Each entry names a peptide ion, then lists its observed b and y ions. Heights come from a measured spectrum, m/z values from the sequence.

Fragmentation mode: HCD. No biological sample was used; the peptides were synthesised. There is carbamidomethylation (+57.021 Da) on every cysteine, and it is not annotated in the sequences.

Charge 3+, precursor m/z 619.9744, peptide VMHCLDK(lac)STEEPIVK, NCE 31
147.113 [86] <y1>
228.663 [6] <y4 2+>
246.181 [45] <y2>
368.175 [17] <b3>
456.318 [55] <y4>
551.803 [6] <y9 2+>
585.361 [30] <y5>
701.802 [5] <b11 2+>
714.403 [48] <y6>
745.874 [3] <y12 2+>
815.451 [100] <y7>
902.483 [52] <y8>
956.433 [5] <b7>
1102.599 [3] <y9>

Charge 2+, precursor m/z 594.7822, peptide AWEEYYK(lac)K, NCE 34
147.113 [17] <y1>
258.124 [71] <b2>
337.181 [2] <y4 2+>
347.229 [82] <y2>
387.166 [7] <b3>
510.292 [42] <y3>
516.209 [1] <b4>
559.264 [1] <y7 2+>
673.356 [38] <y4>
679.272 [1] <b5>
802.398 [43] <y5>
931.441 [100] <y6>
1117.520 [3] <y7>

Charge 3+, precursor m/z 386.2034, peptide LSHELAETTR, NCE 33
175.119 [90] <y1>
276.167 [44] <y2>
338.182 [25] <b3>
377.214 [100] <y3>
467.225 [84] <b4>
478.743 [8] <y8 2+>
506.257 [67] <y4>
577.294 [31] <y5>
580.309 [13] <b5>
690.378 [20] <y6>
819.421 [30] <y7>

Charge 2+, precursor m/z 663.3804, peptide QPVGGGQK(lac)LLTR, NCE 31
175.119 [71] <y1>
226.119 [12] <b2>
276.167 [74] <y2>
325.187 [13] <b3>
389.251 [67] <y3>
415.758 [3] <y6 2+>
439.230 [1] <b5>
444.269 [5] <y7 2+>
472.780 [4] <y8 2+>
496.251 [16] <b6>
501.291 [13] <y9 2+>
502.335 [44] <y4>
550.825 [7] <y10 2+>
576.325 [2] <b11 2+>
599.351 [24] <y11 2+>
624.310 [10] <b7>
702.451 [28] <y5>
824.426 [1] <b8>
830.509 [17] <y6>
887.531 [37] <y7>
944.552 [33] <y8>
1001.574 [100] <y9>
1050.594 [1] <b10>
1100.642 [69] <y10>
1151.642 [2] <b11>
1197.695 [2] <y11>

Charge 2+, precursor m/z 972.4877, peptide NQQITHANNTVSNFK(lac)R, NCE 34
175.119 [34] <y1>
243.109 [56] <b2>
371.167 [75] <b3>
375.235 [8] <y2>
484.251 [14] <b4>
522.303 [9] <y3>
636.346 [9] <y4>
680.342 [23] <y11 2+>
722.358 [16] <b6>
723.378 [31] <y5>
730.866 [6] <y12 2+>
793.395 [7] <b7>
822.447 [13] <y6>
851.437 [6] <y14 2+>
907.438 [13] <b8>
915.466 [6] <y15 2+>
923.495 [6] <y7>
1037.537 [17] <y8>
1151.580 [63] <y9>
1222.617 [100] <y10>
1359.676 [67] <y11>
1460.724 [80] <y12>
1573.808 [22] <y13>

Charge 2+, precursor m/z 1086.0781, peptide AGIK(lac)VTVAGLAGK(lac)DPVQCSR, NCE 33
175.119 [14] <y1>
242.150 [21] <b3>
262.151 [14] <y2>
442.266 [100] <b4>
541.334 [38] <b5>
642.382 [23] <b6>
741.451 [13] <b7>
812.488 [7] <b8>
869.509 [8] <b9>
982.593 [3] <b10>
1118.526 [17] <y9>
1359.669 [36] <y12>

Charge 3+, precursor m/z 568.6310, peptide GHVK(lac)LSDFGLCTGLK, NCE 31
147.113 [60] <y1>
195.088 [64] <b2>
247.640 [15] <b4 2+>
260.197 [12] <y2>
294.156 [42] <b3>
317.218 [39] <y3>
405.211 [2] <b7 2+>
418.266 [15] <y4>
494.272 [100] <b4>
507.256 [6] <b9 2+>
607.356 [82] <b5>
694.388 [19] <b6>
748.402 [38] <y7>
809.415 [98] <b7>
1013.505 [42] <b9>

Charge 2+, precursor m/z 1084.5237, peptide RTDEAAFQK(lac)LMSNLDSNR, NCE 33
175.119 [55] <y1>
258.156 [9] <b2>
289.162 [7] <y2>
373.183 [56] <b3>
376.194 [100] <y3>
491.221 [6] <y4>
502.226 [19] <b4>
560.275 [9] <b9 2+>
604.305 [7] <y5>
791.368 [8] <b7>
805.380 [6] <y7>
936.420 [14] <y8>
1049.504 [7] <y9>
1119.543 [18] <b9>
1232.627 [19] <b10>
1363.667 [16] <b11>
1377.679 [11] <y11>
1450.699 [8] <b12>
1564.742 [14] <b13>
1666.822 [16] <y14>
1792.853 [49] <b15>
1795.864 [21] <y15>
1910.891 [8] <y16>

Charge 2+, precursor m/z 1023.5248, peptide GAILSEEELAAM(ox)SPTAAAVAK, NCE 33
147.113 [30] <y1>
218.150 [33] <y2>
242.150 [100] <b3>
317.218 [19] <y3>
355.234 [17] <b4>
388.255 [33] <y4>
459.293 [25] <y5>
530.330 [17] <y6>
631.377 [20] <y7>
728.430 [51] <y8>
815.462 [44] <y9>
829.394 [24] <b8>
962.498 [46] <y10>
1033.535 [57] <y11>
1104.572 [73] <y12>
1217.656 [20] <y13>
1346.698 [15] <y14>
1691.816 [16] <y17>